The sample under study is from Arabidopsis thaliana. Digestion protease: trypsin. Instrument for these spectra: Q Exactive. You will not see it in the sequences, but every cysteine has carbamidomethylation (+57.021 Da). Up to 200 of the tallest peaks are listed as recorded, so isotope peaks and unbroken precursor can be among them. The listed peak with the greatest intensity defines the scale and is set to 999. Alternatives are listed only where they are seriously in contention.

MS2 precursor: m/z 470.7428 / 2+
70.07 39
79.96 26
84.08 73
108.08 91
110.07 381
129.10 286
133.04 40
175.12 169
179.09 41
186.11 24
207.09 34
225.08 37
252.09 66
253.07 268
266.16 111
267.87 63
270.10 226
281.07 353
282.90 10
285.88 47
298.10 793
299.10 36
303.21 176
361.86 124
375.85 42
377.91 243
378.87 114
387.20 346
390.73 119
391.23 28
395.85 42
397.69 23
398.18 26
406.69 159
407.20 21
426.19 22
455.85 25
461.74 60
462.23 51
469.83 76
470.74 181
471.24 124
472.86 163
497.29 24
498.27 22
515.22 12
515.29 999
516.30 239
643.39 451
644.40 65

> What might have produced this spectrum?
1. CHKPDRK [0.98]

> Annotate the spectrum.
{"70.07": "P immonium", "84.08": "K-NH3 immonium", "110.07": "H immonium", "129.10": "y1-H2O", "133.04": "a1", "266.16": "HK internal", "270.10": "a2", "298.10": "b2", "299.10": "b2 M+1", "303.21": "y2", "390.73": "y6^2+", "391.23": "y6^2+ M+1", "426.19": "b3", "461.74": "parent-H2O^2+", "462.23": "parent-NH3^2+", "470.74": "parent^2+", "471.24": "parent^2+ M+1", "498.27": "y4-NH3", "515.29": "y4", "516.30": "y4 M+1", "643.39": "y5", "644.40": "y5 M+1"}